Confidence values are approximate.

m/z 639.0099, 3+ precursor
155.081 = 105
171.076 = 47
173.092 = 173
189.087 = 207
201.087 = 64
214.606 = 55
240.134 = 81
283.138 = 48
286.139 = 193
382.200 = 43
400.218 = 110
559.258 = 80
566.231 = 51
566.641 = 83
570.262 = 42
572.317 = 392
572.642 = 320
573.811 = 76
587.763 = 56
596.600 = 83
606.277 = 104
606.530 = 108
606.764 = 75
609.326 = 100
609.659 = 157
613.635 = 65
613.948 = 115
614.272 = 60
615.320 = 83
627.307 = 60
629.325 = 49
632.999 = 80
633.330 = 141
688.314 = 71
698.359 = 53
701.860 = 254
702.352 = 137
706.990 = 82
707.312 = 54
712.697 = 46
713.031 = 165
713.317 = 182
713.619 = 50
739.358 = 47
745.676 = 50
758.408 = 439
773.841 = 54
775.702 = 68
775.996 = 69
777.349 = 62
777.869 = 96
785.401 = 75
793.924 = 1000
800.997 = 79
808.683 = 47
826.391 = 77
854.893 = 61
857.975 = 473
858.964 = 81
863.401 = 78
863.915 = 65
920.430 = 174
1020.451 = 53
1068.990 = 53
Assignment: AEKALQEYRKKHREE
Certainty: 0.90
Theoretical neutral mass: 1914.0072 Da
Error: +0.4 ppm
Protein: Clusterin (CLU, P10909)
Residues: 435-449
Taxon: Homo sapiens
Peak identities: {"793.924": "y12++", "857.975": "y13++", "758.408": "y11++", "572.317": "y13+++", "701.860": "y10++", "173.092": "a2", "633.330": "parent-NH3+++", "400.218": "b4", "609.326": "b10++", "632.999": "parent-H2O+++", "785.401": "y12-NH3++", "201.087": "b2", "698.359": "y5", "629.325": "y9-NH3++", "570.262": "y4"}

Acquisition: The sample comes from Homo sapiens. Conditions of this sample: material: blood serum; clinical group: healthy; extract: endogenous peptides (below 10 kDa ultrafiltrate, C18 desalted). No protease digestion was performed before the peptides were measured. Which instrument? Q Exactive HF.